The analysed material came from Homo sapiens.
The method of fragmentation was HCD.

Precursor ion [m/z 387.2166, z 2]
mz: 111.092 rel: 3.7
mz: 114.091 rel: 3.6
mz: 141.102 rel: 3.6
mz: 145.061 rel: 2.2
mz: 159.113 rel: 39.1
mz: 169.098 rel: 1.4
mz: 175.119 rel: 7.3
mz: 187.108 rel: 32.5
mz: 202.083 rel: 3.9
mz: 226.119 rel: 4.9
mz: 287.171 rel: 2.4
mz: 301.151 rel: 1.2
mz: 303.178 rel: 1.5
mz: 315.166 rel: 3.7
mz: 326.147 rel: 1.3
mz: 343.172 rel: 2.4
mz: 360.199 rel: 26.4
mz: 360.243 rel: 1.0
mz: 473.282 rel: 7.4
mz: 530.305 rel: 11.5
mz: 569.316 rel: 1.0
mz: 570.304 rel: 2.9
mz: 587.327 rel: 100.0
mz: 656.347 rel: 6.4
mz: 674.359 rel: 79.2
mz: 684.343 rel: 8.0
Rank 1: VSGGLGQR
Confidence in the match: near certain, 99%
Modifications: none
Theoretical neutral mass: 772.4192 Da
Explained intensity: 93%
Cleavages seen: 7 of 7
Organism: Homo sapiens
Order not shown by the fragments: none
Peak labels:
| m/z | ion |
|---|---|
| 145.061 | SG internal |
| 159.113 | a2 |
| 169.098 | b2-H2O |
| 175.119 | y1 |
| 187.108 | b2 |
| 202.083 | SGG internal |
| 226.119 | b3-H2O |
| 301.151 | b4 |
| 303.178 | y2 |
| 315.166 | SGGL internal |
| 343.172 | y3-NH3 |
| 360.199 | y3 |
| 473.282 | y4 |
| 530.305 | y5 |
| 570.304 | y6-NH3 |
| 587.327 | y6 |
| 656.347 | y7-H2O |
| 674.359 | y7 |